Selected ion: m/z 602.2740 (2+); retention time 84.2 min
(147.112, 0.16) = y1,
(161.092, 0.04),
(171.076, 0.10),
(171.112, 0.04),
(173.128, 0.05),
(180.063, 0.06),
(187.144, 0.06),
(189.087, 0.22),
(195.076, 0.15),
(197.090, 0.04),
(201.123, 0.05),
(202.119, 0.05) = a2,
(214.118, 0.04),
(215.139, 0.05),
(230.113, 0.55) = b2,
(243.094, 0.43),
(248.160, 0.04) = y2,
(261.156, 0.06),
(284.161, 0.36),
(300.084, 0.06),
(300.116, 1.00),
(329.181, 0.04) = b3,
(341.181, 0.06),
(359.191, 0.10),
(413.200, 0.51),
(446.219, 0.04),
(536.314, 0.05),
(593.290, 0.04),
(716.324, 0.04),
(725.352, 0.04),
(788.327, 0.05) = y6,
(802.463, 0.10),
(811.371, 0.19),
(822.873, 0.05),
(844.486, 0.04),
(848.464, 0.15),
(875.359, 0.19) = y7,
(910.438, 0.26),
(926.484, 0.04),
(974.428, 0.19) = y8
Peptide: TQVSM[+15.9949]FDMTK (0.60) / TQVSMFDM[+15.9949]TK (0.40)
Same sequence; the site is what is uncertain.
Measured neutral mass: 1202.533 Da

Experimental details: Recorded for this sample: organism: Bdellovibrio bacteriovorus; material: cells; extract: whole cell extract; method: Q Exactive, HCD, 120 min gradient. The protease used was trypsin. Fragment ions were generated by HCD.